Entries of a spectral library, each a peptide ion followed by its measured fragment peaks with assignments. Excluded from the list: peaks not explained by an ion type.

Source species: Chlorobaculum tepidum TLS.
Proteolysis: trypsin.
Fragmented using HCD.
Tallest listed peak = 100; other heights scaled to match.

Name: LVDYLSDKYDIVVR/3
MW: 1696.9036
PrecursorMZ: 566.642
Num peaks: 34
185.165 100 a2
201.124 5 internal LS
213.160 22 b2
215.103 5 internal VD
244.129 7 internal DK
249.160 10 internal YL-CO
251.103 48 internal DY-CO
257.161 5 y2-NH3
274.187 10 y2
277.156 8 internal YL
279.098 41 internal DY
328.187 16 b3
373.256 11 y3
378.165 6 internal VDY
392.182 10 internal DYL
446.765 8 y7^2
479.214 5 internal DYLS
486.340 35 y4
504.279 6 y8^2
538.792 6 y9-H2O^2
547.796 26 y9^2
601.367 28 y5
604.337 27 b5
685.869 27 y11^2
734.378 5 y12-H2O^2
734.880 6 y12-H2O^2 iso1
743.382 90 y12^2
764.429 62 y6
792.916 21 y13^2
892.523 36 y7
1007.550 32 y8
1094.582 80 y9
1207.665 20 y10
1212.568 4 b10
How sure: 99%